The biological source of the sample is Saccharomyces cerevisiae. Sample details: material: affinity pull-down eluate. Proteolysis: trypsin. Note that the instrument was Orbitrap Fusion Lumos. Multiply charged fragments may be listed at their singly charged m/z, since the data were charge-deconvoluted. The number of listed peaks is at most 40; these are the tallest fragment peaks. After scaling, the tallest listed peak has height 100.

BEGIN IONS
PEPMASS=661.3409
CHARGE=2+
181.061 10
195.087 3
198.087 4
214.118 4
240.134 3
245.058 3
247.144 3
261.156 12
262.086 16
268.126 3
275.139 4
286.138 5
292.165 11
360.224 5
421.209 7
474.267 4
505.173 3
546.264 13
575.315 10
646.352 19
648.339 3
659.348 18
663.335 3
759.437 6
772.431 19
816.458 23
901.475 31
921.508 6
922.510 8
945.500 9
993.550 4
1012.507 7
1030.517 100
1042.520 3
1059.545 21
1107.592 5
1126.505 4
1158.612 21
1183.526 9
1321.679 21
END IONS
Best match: YKEELINQER 0.99
Modified residues: none
Precursor error: -0.1 ppm
Explained intensity: 55%
Backbone bonds with an ion: 6 of 9
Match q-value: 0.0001
Protein match: Bud site selection protein 27 (BUD27, P43573)
Residues: 410-419
Organism: Saccharomyces cerevisiae
Matched peaks: y4 546.264, y5 659.348, y6 772.431, y7 901.475, y8 1030.517, y9 1158.612, b2 292.165, b3 421.209, b5 663.335, y8-H2O 1012.507, b2-NH3 275.139, p 1321.679